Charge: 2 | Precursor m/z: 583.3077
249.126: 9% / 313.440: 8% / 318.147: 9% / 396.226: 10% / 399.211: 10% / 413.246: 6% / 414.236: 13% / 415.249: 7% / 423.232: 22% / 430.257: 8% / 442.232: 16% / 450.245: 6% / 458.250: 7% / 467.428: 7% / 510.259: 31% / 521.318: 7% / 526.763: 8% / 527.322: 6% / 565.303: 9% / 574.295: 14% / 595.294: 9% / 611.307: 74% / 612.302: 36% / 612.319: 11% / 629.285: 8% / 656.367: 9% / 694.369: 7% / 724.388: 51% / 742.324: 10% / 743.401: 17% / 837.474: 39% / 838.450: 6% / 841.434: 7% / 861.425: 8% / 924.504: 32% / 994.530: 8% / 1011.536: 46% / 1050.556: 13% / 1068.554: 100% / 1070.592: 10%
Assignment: PGSSLLTSFEK - 0.99
PTMs: none
Formula: C52H84N12O18
Precursor error: -1.5 ppm
Matched intensity: 67%
Bond coverage: 8 of 10
Protein: Dihydropyrimidinase-related protein 1 (CRMP1, Q14194)
Location: 112-122
Species: Homo sapiens
Precursor neutral mass: 1164.601 Da
Termini: one end was not made by the enzyme
Assignments: a5 (414.236), y3 (423.232), b5 (442.232), y4 (510.259), parent-H2O++ (574.295), y5 (611.307), b7 (656.367), y6 (724.388), b8 (743.401), y7 (837.474), y8 (924.504), y9 (1011.536), y10-H2O (1050.556), y10 (1068.554)

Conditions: The sample was sourced from Homo sapiens. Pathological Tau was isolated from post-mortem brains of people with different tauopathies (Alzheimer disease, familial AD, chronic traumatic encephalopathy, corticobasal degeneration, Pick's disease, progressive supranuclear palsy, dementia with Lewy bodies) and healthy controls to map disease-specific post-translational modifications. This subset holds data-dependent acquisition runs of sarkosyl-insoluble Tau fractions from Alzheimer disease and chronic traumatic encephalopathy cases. Cortex homogenised, sarkosyl-insoluble fraction isolated by ultracentrifugation, FASP trypsin digestion with acrylamide alkylation, C18 desalting; nanoElute C18 90 min gradient on timsTOF Pro in DDA-PASEF mode. Sample conditions: material: cerebral cortex; clinical group: chronic traumatic encephalopathy; extract: sarkosyl-insoluble fraction. The sample was digested using trypsin. The peptides were measured on timsTOF Pro.